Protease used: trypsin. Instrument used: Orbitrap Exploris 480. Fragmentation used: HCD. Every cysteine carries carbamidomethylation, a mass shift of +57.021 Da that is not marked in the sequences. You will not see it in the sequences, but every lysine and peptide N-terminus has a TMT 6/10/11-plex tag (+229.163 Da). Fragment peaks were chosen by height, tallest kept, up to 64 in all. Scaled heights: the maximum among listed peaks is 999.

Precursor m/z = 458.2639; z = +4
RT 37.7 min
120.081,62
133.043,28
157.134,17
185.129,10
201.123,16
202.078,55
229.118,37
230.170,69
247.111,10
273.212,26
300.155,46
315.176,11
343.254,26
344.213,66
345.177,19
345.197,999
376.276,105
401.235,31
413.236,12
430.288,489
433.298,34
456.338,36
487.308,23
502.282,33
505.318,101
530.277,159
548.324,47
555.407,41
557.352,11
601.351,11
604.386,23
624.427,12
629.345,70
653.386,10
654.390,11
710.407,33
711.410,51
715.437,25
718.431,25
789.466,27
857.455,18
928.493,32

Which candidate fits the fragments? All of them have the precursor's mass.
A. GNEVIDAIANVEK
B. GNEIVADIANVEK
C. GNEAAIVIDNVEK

Chosen: A (GNEVIDAIANVEK). Matched b and y fragment ions: 11 for A, 8 for B and 6 for C.

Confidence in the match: 0.98
Fragment ions: y1 376.276 | y2 505.318 | y3 604.386 | y4 718.431 | y5 789.466 | y9^2 601.351 | b2 401.235 | b3 530.277 | b4 629.345 | b6 857.455 | b7 928.493 | y2-18 487.308 | a3 502.282 | internal IDA 300.155 | internal IDAI 413.236 | tag ion 230.170